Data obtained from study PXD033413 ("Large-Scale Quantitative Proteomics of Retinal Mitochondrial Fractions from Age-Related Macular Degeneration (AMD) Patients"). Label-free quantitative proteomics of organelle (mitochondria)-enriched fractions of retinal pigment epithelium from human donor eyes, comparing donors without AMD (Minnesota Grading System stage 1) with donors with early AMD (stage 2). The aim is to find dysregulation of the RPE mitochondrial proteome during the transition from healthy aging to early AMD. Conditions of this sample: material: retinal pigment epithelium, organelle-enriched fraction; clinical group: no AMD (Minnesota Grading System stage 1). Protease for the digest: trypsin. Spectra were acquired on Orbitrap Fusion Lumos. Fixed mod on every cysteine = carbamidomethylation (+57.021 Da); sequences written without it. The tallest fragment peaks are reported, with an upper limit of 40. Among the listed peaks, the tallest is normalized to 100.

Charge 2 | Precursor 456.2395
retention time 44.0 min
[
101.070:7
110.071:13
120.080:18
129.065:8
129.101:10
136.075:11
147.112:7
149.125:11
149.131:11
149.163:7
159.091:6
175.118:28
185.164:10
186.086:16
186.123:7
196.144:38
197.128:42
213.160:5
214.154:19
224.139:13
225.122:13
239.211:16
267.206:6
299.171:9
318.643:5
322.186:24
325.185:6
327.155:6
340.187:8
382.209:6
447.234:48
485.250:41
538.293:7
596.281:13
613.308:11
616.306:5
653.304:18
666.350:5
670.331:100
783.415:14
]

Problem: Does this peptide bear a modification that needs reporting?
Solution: No reportable modification.

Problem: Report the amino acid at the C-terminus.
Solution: R, arginine.

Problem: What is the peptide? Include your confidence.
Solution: QLGQYFR
Assignment confidence: 99%

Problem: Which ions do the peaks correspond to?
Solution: 175.118 is y1; 322.186 is y2; 485.250 is y3; 613.308 is y4; 670.331 is y5; 783.415 is y6; 299.171 is b3; 596.281 is y4-NH3; 653.304 is y5-NH3; 327.155 is y5-NH3 2+; 224.139 is b2-H2O; 225.122 is b2-NH3; 101.070 is a1; 214.154 is a2; 447.234 is precursor-H2O 2+; 186.086 is GQ internal; 120.080 is imm F; 136.075 is imm Y

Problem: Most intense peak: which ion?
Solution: The peak at m/z 670.331 belongs to y5, i.e. the last 5 residues (GQYFR), charge 1+.

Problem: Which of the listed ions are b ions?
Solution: b3.